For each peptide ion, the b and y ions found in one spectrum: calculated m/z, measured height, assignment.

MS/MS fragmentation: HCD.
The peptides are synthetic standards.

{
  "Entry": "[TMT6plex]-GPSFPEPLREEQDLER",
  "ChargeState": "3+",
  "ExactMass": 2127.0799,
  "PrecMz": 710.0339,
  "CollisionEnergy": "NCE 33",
  "peaks": [[175.119,545,"y1"],[287.192,91,"b1"],[417.246,636,"y3"],[471.276,91,"b3"],[618.345,455,"b4"],[642.831,1000,"y10^2+"],[734.885,91,"b11^2+"],[844.440,455,"b6"],[856.428,727,"b13^2+"],[921.455,91,"y15^2+"],[977.491,182,"b15^2+"]]
}

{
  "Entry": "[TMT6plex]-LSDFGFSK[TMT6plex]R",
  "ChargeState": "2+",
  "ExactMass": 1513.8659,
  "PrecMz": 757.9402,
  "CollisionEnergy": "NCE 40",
  "peaks": [[175.119,510,"y1"],[343.254,440,"b1"],[430.286,170,"b2"],[485.787,370,"y6^2+"],[532.377,50,"y2"],[543.301,20,"y7^2+"],[545.313,860,"b3"],[619.409,70,"y3"],[670.884,100,"b8^2+"],[692.382,120,"b4"],[766.477,60,"y4"],[823.499,150,"y5"],[896.472,120,"b6"],[970.567,1000,"y6"],[983.504,70,"b7"],[1085.594,110,"y7"],[1172.626,370,"y8"]]
}

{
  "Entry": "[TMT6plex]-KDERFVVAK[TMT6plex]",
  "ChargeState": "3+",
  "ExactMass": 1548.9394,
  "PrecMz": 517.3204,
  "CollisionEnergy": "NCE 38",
  "peaks": [[376.276,175,"y1"],[379.722,50,"b4^2+"],[447.313,150,"y2"],[473.292,675,"b2"],[474.813,75,"y6^2+"],[539.335,1000,"y7^2+"],[546.381,150,"y3"],[596.848,75,"y8^2+"],[602.335,50,"b3"],[645.450,50,"y4"],[792.518,50,"y5"]]
}

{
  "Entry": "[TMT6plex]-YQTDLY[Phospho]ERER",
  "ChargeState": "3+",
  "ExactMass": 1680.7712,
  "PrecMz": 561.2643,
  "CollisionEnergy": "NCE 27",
  "peaks": [[175.119,160,"y1"],[230.635,200,"y3^2+"],[295.156,150,"y4^2+"],[304.162,20,"y2"],[393.234,30,"b1"],[416.671,40,"y5^2+"],[460.263,10,"y3"],[473.213,1000,"y6^2+"],[521.292,60,"b2"],[581.250,40,"y8^2+"],[589.305,10,"y4"],[622.340,30,"b3"],[645.280,10,"y9^2+"],[689.816,40,"b8^2+"],[737.367,410,"b4"],[754.337,130,"b9^2+"],[832.335,60,"y5"],[850.451,40,"b5"],[945.419,20,"y6"],[1222.523,20,"b7"]]
}

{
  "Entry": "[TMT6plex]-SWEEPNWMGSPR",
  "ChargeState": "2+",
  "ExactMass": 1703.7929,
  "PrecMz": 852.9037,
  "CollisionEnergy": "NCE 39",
  "peaks": [[175.119,200,"y1"],[272.172,330,"y2"],[317.202,660,"b1"],[359.204,60,"y3"],[416.225,160,"y4"],[503.282,290,"b2"],[547.266,140,"y5"],[632.324,570,"b3"],[761.367,810,"b4"],[847.388,50,"y7"],[858.419,40,"b5"],[944.441,1000,"y8"],[972.462,490,"b6"],[1073.483,250,"y9"],[1158.542,90,"b7"],[1202.526,160,"y10"],[1289.582,40,"b8"],[1346.604,50,"b9"],[1388.605,180,"y11"],[1433.636,20,"b10"],[1530.688,90,"b11"]]
}

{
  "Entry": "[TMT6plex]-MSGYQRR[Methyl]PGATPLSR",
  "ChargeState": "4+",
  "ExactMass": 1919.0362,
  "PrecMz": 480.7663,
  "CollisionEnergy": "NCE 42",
  "peaks": [[175.119,620,"y1"],[236.648,310,"y4^2+"],[262.151,310,"y2"],[361.211,150,"b1"],[374.873,40,"b7^3+"],[375.235,410,"y3"],[399.727,50,"y8^2+"],[418.246,30,"y11^3+"],[426.231,50,"b9^3+"],[448.243,220,"b2"],[449.910,50,"b10^3+"],[472.288,1000,"y4"],[476.747,150,"b6^2+"],[483.592,220,"b11^3+"],[484.785,40,"y9^2+"],[505.264,640,"b3"],[515.943,30,"b12^3+"],[520.618,60,"y14^3+"],[553.638,50,"b13^3+"],[573.336,120,"y5"],[582.649,70,"b14^3+"],[610.332,90,"b8^2+"],[638.843,30,"b9^2+"],[644.373,50,"y6"],[668.328,160,"b4"],[674.361,50,"b10^2+"],[701.394,110,"y7"],[736.908,40,"y13^2+"],[780.424,60,"y14^2+"],[796.386,60,"b5"],[798.447,240,"y8"]]
}

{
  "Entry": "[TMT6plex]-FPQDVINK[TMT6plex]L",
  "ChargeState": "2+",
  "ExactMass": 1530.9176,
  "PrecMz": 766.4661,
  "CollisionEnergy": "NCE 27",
  "peaks": [[377.239,1000,"b1"],[474.291,20,"b2"],[489.360,30,"y2"],[578.350,210,"y8^2+"],[602.350,40,"b3"],[603.403,100,"y3"],[700.919,200,"b8^2+"],[716.487,80,"y4"],[717.377,350,"b4"],[815.555,270,"y5"],[929.529,40,"b6"],[930.582,60,"y6"],[1058.641,20,"y7"],[1155.693,590,"y8"]]
}

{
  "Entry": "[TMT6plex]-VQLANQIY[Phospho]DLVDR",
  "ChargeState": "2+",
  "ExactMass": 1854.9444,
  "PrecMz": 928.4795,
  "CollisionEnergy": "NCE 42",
  "peaks": [[175.119,1000,"y1"],[290.146,200,"y2"],[329.239,710,"b1"],[389.214,110,"y3"],[457.297,810,"b2"],[502.298,770,"y4"],[570.381,420,"b3"],[617.325,100,"y5"],[641.418,350,"b4"],[755.461,210,"b5"],[860.355,50,"y6"],[883.520,250,"b6"],[973.439,50,"y7"],[996.604,70,"b7"]]
}

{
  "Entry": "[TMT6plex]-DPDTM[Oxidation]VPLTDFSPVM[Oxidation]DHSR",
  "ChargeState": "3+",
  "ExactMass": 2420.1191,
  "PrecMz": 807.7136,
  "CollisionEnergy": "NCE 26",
  "peaks": [[175.119,60,"y1"],[262.151,50,"y2"],[345.197,140,"b1"],[380.674,20,"y6^2+"],[399.210,220,"y3"],[429.200,170,"y7^2+"],[472.716,70,"y8^2+"],[514.237,60,"y4"],[557.277,170,"b3"],[603.764,10,"y10^2+"],[654.288,50,"y11^2+"],[658.325,190,"b4"],[710.830,10,"y12^2+"],[759.356,180,"y13^2+"],[760.341,70,"y6"],[805.360,740,"b5"],[808.891,10,"y14^2+"],[857.393,440,"y7"],[904.428,1000,"b6"],[944.425,260,"y8"],[1091.494,190,"y9"],[1114.565,80,"b8"],[1206.521,170,"y10"],[1215.613,30,"b9"],[1307.568,220,"y11"],[1330.640,70,"b10"],[1420.653,60,"y12"],[1517.705,210,"y13"],[1564.740,20,"b12"]]
}

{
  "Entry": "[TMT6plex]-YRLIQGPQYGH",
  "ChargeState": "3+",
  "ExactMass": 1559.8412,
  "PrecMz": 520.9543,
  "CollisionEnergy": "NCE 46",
  "peaks": [[156.077,1000,"y1"],[213.098,240,"y2"],[275.171,170,"b2^2+"],[331.713,50,"b3^2+"],[376.162,40,"y3"],[388.255,70,"b4^2+"],[393.234,60,"b1"],[452.284,180,"b5^2+"],[480.795,320,"b6^2+"],[529.321,100,"b7^2+"],[549.335,80,"b2"],[593.351,90,"b8^2+"],[662.419,40,"b3"],[775.503,70,"b4"],[903.561,80,"b5"],[960.583,120,"b6"],[1057.636,20,"b7"],[1185.694,30,"b8"]]
}

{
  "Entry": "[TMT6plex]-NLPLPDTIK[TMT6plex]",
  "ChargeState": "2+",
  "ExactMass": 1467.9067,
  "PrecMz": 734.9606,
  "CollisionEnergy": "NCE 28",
  "peaks": [[344.213,350,"b1"],[376.276,230,"y1"],[457.297,1000,"b2"],[489.360,50,"y2"],[554.350,40,"b3"],[563.358,60,"y8^2+"],[590.407,460,"y3"],[667.434,360,"b4"],[802.487,460,"y5"],[879.514,330,"b6"],[915.571,50,"y6"],[980.561,30,"b7"],[1012.624,790,"y7"],[1093.646,70,"b8"],[1125.708,60,"y8"]]
}

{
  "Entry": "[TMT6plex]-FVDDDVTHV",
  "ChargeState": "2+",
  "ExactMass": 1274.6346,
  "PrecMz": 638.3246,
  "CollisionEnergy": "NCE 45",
  "peaks": [[255.145,360,"y2"],[356.193,40,"y3"],[377.239,330,"b1"],[476.307,170,"b2"],[591.334,230,"b3"],[706.361,250,"b4"],[821.388,1000,"b5"],[920.456,80,"b6"],[1021.504,20,"b7"]]
}

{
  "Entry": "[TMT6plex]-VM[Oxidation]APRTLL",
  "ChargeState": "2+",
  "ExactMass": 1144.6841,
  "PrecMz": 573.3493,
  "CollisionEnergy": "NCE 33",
  "peaks": [[132.102,150,"y1"],[245.186,290,"y2"],[329.239,1000,"b1"],[346.234,50,"y3"],[400.736,760,"b5^2+"],[451.260,340,"b6^2+"],[476.274,310,"b2"],[507.802,640,"b7^2+"],[547.311,530,"b3"],[599.388,330,"y5"],[670.425,310,"y6"],[817.460,420,"y7"]]
}

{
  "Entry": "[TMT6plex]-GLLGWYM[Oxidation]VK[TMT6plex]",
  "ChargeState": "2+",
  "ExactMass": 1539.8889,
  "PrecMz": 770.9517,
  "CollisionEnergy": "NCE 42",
  "peaks": [[287.192,940,"b1"],[376.276,710,"y1"],[400.276,1000,"b2"],[475.344,270,"y2"],[513.360,440,"b3"],[570.381,590,"b4"],[622.380,20,"y3"],[756.461,300,"b5"],[785.443,10,"y4"],[919.524,180,"b6"]]
}